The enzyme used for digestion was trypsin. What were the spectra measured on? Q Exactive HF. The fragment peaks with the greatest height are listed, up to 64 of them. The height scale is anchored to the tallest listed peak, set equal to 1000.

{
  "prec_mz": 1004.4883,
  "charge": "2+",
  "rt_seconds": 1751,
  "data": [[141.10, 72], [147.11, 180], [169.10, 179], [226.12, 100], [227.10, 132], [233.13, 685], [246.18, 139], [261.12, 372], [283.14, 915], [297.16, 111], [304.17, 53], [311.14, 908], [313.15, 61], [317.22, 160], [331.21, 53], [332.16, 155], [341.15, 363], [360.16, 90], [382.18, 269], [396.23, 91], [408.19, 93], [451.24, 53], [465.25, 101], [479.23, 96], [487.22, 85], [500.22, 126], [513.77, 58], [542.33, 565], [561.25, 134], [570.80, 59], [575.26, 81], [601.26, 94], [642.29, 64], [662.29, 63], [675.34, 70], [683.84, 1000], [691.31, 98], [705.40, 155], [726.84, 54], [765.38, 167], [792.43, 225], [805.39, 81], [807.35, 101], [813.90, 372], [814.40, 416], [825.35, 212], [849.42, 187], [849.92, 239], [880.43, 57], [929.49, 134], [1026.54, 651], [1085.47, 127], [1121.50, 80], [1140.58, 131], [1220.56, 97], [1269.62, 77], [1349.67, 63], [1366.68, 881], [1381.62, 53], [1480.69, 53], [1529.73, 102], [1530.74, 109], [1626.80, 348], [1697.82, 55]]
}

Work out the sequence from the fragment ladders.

The neutral mass is 2006.962 Da for the 2+ precursor at m/z 1004.4883.

y series read C-terminus first; origin at water plus a proton (19.018):
y1 147.11: +128.09 = K
y2 246.18: +99.07 = V
y3 317.22: +71.04 = A
y5 542.33: +225.11 = a gap, perhaps P + Q
y6 705.40: +163.07 = Y
y7 792.43: +87.03 = S
y8 929.49: +137.06 = H
y9 1026.54: +97.05 = P
y10 1140.58: +114.04 = N
y11 1269.62: +129.04 = E
y12 1366.68: +97.06 = P
y13 1529.73: +163.05 = Y
y14 1626.80: +97.07 = P
y15 1697.82: +71.02 = A
Subtracting the last y ion from MH+: 310.15 = a gap, perhaps F + Y

b series, N-terminal residue first, counted from a proton (1.007):
b2 311.14: +310.13 = a gap, perhaps F + Y
b3 382.18: +71.04 = A
b4 479.23: +97.05 = P
b5 642.29: +163.06 = Y

Result: [310.13 Da]APYPENPHSY[225.11 Da]AVK, incomplete where a mass is shown.

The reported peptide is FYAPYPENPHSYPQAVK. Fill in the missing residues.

- FY: calculated 310.132, observed 310.13
- PQ: calculated 225.111, observed 225.11
Calculated mass 2006.953 Da; observed 2006.962 Da.

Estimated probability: 0.99
Interpreted peaks: 141.10 is AP-CO internal; 147.11 is y1; 169.10 is AP internal; 226.12 is PQ internal; 227.10 is PE internal; 233.13 is PY-CO internal; 246.18 is y2; 261.12 is PY internal; 283.14 is a2; 297.16 is PQA internal; 311.14 is b2; 317.22 is y3; 332.16 is YAP internal; 341.15 is PEN internal; 382.18 is b3; 396.23 is PQAV internal; 465.25 is y8^2; 479.23 is b4; 487.22 is PYPE internal; 513.77 is y9^2; 542.33 is y5; 570.80 is y10^2; 575.26 is PENPH internal; 601.26 is PYPEN internal; 642.29 is b5; 662.29 is PENPHS internal; 675.34 is y12-NH3^2; 683.84 is y12^2; 705.40 is y6; 765.38 is y13^2; 792.43 is y7; 805.39 is y14-NH3^2; 813.90 is y14^2; 814.40 is y14^2 M+1; 849.42 is y15^2; 849.92 is y15^2 M+1; 929.49 is y8; 1026.54 is y9; 1140.58 is y10; 1269.62 is y11; 1366.68 is y12; 1529.73 is y13; 1530.74 is y13 M+1; 1626.80 is y14; 1697.82 is y15